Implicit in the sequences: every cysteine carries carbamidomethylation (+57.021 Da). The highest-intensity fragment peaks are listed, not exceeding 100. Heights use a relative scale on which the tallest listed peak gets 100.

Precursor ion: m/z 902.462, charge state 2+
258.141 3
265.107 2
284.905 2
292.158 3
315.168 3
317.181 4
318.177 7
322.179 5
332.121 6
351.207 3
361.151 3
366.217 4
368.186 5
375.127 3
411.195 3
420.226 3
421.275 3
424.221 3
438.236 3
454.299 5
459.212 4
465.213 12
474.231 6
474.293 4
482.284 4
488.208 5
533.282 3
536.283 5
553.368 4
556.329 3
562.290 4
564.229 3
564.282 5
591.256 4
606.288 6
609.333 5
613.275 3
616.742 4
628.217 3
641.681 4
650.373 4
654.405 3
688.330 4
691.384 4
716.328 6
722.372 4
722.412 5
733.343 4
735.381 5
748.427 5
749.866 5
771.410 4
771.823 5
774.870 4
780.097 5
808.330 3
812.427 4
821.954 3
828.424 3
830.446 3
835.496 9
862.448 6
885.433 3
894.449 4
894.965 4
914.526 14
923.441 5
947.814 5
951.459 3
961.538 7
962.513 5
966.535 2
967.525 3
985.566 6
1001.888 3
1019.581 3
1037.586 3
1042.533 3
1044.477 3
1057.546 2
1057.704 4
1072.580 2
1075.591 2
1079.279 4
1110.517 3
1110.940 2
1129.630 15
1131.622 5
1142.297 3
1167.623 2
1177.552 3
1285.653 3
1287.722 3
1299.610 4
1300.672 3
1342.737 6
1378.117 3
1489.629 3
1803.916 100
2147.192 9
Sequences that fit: {"KYQSMEAMLLYLASR": "probable"}
Modifications: none
Molecular formula: C80H130N20O23S2
Intensity explained: 6%
Species: Mus musculus
Measured neutral mass: 1802.909 Da
Residues whose order the peaks leave open: K1-Q3, S4-E6, Y11-R15
Fragment matches: [(609.333, "y(5)"), (722.412, "y(6)"), (835.496, "y(7)"), (966.535, "y(8)"), (1037.586, "y(9)"), (420.226, "b(3)"), (1019.581, "y(9)-H2O"), (1177.552, "b(10)-H2O")]

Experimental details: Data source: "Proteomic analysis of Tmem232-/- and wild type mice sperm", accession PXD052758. Species: Mus musculus. Experimental condition: material: sperm from caudal epididymis; time: 8 weeks old; multiplexed genotypes: Tmem232 knockout and wild type. Peptides were produced with trypsin as the protease. Spectra from timsTOF Pro. Peaks come from MaxQuant's processed lists, in which most multiply charged fragments are given as 1+.